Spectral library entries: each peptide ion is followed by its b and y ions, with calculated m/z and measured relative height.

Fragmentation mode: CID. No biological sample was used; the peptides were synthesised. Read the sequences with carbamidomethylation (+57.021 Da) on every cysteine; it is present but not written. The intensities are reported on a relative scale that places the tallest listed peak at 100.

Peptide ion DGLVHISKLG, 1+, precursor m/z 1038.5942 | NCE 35
963.5622 83% <b9> / 923.5673 56% <y9>
866.5458 5% <y8> / 850.4781 70% <b8>
753.4617 5% <y7> / 722.3832 38% <b7>
654.3933 22% <y6> / 635.3511 100% <b6>
522.2671 34% <b5> / 517.3344 3% <y5>

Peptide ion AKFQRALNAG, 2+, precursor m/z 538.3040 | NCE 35
929.5316 4% <b8> / 876.4686 100% <y8>
815.4886 40% <b7> / 729.4002 30% <y7>
702.4045 12% <b6> / 631.3674 12% <b5>
601.3416 15% <y6> / 502.7854 40% <y9²⁺>
500.7880 79% <b9²⁺> / 475.2664 6% <b4>
465.2694 59% <b8²⁺> / 445.2405 5% <y5>
438.7379 3% <y8²⁺> / 408.2480 12% <b7²⁺>
374.2034 2% <y4> / 365.2037 2% <y7²⁺>
351.7059 2% <b6²⁺> / 347.2078 8% <b3>
261.1194 6% <y3> / 200.1394 14% <b2>

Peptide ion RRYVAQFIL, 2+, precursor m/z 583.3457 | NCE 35
1034.5894 2% <b8> / 1009.5829 2% <y8>
921.5054 11% <b7> / 774.4370 6% <b6>
646.3784 3% <b5> / 575.3412 58% <b4>
520.3130 3% <y4> / 517.7983 100% <b8²⁺>
505.2951 5% <y8²⁺> / 476.2728 3% <b3>
461.2563 75% <b7²⁺> / 392.2544 1% <y3>
387.7221 21% <b6²⁺> / 323.6928 3% <b5²⁺>
313.2095 4% <b2> / 245.1860 8% <y2>

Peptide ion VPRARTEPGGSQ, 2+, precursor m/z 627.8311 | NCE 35
1058.5337 2% <y10> / 902.4326 18% <y9>
831.3955 3% <y8> / 810.4581 23% <b7>
681.4155 3% <b6> / 675.2944 2% <y7>
580.3678 10% <b5> / 578.2969 20% <y11²⁺>
574.2467 2% <y6> / 554.7965 49% <b11²⁺>
529.7705 26% <y10²⁺> / 511.2805 14% <b10²⁺>
482.7698 11% <b9²⁺> / 454.2591 2% <b8²⁺>
445.2041 100% <y5> / 424.2667 3% <b4>
405.7327 48% <b7²⁺> / 353.2296 4% <b3>
341.2114 3% <b6²⁺> / 291.1299 3% <y3>
234.1084 3% <y2>

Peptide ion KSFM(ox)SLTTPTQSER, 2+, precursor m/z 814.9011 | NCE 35
1500.6998 12% <y13> / 1454.6832 6% <b13>
1413.6678 6% <y12> / 1266.5995 9% <y11>
1238.6085 3% <b11> / 1119.5641 40% <y10>
1110.5499 6% <b10> / 1032.5320 33% <y9>
919.4479 76% <y8> / 912.4495 20% <b8>
818.4003 6% <y7> / 750.8536 9% <y13²⁺>
717.3526 100% <y6> / 710.3542 17% <b6>
707.3376 5% <y12²⁺> / 663.3239 2% <b12²⁺>
620.2998 4% <y5> / 597.2701 4% <b5>
519.2521 8% <y4> / 516.7697 2% <y9²⁺>
406.2046 2% <b7²⁺> / 391.1936 6% <y3>
304.1616 1% <y2>

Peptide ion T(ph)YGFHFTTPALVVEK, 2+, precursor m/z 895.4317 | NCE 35
1643.7505 7% <b14> / 1514.7079 6% <b13>
1445.7787 1% <y13> / 1415.6395 8% <b12>
1388.7573 6% <y12> / 1316.5712 6% <b11>
1241.6888 34% <y11> / 1203.4871 8% <b10>
1132.4500 4% <b9> / 1104.6299 100% <y10>
1035.3972 11% <b8> / 957.5615 87% <y9>
856.5139 41% <y8> / 833.3018 33% <b6>
822.3789 33% <b14²⁺> / 804.9247 99% <y14²⁺>
757.8576 18% <b13²⁺> / 755.4662 50% <y7>
723.3930 61% <y13²⁺> / 708.3234 15% <b12²⁺>
694.8823 75% <y12²⁺> / 686.2334 33% <b5>
658.4134 5% <y6> / 621.3481 91% <y11²⁺>
602.2472 2% <b10²⁺> / 587.3763 12% <y5>
566.7286 3% <b9²⁺> / 552.8186 11% <y10²⁺>
549.1745 1% <b4> / 479.2844 2% <y9²⁺>
474.2922 11% <y4> / 467.6784 2% <b7²⁺>
428.7606 3% <y8²⁺> / 402.1061 4% <b3>
375.2238 28% <y3> / 345.0846 2% <b2>
276.1554 7% <y2>

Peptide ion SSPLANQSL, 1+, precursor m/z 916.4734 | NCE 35
785.3788 12% <b8> / 742.4094 100% <y7>
698.3468 18% <b7> / 645.3566 3% <y6>
570.2882 5% <b6> / 532.2725 7% <y5>
461.2354 6% <y4> / 456.2453 2% <b5>
347.1925 1% <y3>

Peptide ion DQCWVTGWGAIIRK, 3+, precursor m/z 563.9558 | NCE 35
900.5414 5% <y8> / 787.9166 3% <y13²⁺>
723.8874 100% <y12²⁺> / 689.2712 2% <b5>
657.4406 3% <y6> / 643.8720 22% <y11²⁺>
600.4191 2% <y5> / 550.8324 22% <y10²⁺>
529.3820 3% <y4> / 501.2982 8% <y9²⁺>
450.7743 6% <y8²⁺> / 422.2636 1% <y7²⁺>
416.2980 1% <y3> / 404.1234 7% <b3>
244.0928 9% <b2>

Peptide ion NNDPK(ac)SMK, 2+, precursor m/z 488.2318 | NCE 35
861.4135 3% <y7> / 829.3509 16% <b7>
747.3705 89% <y6> / 698.3104 34% <b6>
632.3436 100% <y5> / 611.2784 13% <b5>
535.2908 5% <y4> / 441.1729 2% <b4>
431.2104 24% <y7²⁺> / 374.1889 4% <y6²⁺>
365.1853 35% <y3> / 344.1201 29% <b3>
316.6754 9% <y5²⁺> / 278.1533 9% <y2>
268.1490 3% <y4²⁺> / 229.0931 42% <b2>
147.1128 6% <y1>